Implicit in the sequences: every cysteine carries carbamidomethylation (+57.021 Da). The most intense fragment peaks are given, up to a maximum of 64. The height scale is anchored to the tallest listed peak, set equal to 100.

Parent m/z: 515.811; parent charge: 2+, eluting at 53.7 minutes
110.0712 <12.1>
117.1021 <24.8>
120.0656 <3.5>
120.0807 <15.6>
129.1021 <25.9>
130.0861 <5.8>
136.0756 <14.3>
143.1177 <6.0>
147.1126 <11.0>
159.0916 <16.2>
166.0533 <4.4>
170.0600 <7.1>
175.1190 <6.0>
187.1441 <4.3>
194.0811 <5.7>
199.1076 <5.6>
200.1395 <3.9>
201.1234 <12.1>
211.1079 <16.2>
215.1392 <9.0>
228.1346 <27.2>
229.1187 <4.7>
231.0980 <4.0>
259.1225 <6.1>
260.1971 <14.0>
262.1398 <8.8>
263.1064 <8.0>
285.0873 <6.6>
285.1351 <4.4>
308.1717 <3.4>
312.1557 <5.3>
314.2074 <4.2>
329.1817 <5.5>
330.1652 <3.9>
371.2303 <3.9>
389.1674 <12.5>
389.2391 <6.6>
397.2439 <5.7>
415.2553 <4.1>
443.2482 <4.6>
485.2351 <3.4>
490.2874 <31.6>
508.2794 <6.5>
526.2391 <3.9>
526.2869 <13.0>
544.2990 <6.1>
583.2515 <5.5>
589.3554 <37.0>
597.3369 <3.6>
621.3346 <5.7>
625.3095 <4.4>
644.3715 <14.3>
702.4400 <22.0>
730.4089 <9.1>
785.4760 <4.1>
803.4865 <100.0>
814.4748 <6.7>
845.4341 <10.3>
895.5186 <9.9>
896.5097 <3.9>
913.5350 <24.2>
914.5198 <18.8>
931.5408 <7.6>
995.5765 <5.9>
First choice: VQTIVTELK
Match confidence: 0.99
Runners-up: n/a
Calculated monoisotopic mass: 1029.6070 Da; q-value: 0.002
Matched peaks:
803.4865 y_7
589.3554 y_5
490.2874 y_4
228.1346 b_2
129.1021 y_1-H2O
913.5350 y_8-H2O
702.4400 y_6
914.5198 y_8-NH3
211.1079 b_2-NH3
260.1971 y_2
201.1234 internal-VT
147.1126 y_1
215.1392 internal-TI
931.5408 y_8
389.2391 y_3
130.0861 y_1-NH3
329.1817 b_3
312.1557 b_3-NH3
443.2482 internal-IVTE
187.1441 internal-TI-CO
314.2074 internal-TIV
785.4760 y_7-H2O
415.2553 internal-TIVT
231.0980 internal-TE
371.2303 y_3-H2O
330.1652 internal-VTE
200.1395 a_2

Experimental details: The peptides come from proteins digested with trypsin. The data come from Orbitrap Exploris 480.